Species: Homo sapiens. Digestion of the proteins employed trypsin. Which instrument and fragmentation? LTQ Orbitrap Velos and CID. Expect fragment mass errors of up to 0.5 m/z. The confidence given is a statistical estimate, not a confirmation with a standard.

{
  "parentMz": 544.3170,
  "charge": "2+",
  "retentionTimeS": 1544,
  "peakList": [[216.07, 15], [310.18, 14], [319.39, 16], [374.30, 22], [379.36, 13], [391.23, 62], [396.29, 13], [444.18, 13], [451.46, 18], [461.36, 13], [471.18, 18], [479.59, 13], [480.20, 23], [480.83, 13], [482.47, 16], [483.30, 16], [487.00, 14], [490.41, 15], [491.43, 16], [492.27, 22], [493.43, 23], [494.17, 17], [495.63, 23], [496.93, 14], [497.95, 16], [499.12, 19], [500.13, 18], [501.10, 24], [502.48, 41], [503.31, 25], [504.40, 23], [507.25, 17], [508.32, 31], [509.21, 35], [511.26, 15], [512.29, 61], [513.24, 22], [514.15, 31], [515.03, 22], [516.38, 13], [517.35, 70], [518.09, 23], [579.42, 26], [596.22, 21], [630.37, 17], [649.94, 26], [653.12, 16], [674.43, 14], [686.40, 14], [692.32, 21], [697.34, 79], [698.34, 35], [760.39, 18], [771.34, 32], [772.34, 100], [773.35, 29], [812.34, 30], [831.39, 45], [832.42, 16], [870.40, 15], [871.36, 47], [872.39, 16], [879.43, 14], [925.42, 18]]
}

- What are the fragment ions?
  m/z 391.23: b3
m/z 396.29: y4
m/z 492.27: b4
m/z 509.21: y5
m/z 596.22: y6
m/z 674.43: b6-H2O
m/z 692.32: b6
m/z 697.34: y7
m/z 698.34: y7 M+1
m/z 812.34: y8
m/z 925.42: y9

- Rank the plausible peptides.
  * R[Label:13C(6)]LDTSLGSAR[Label:13C(6)] (confidence 0.99)

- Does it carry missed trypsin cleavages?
  It has none.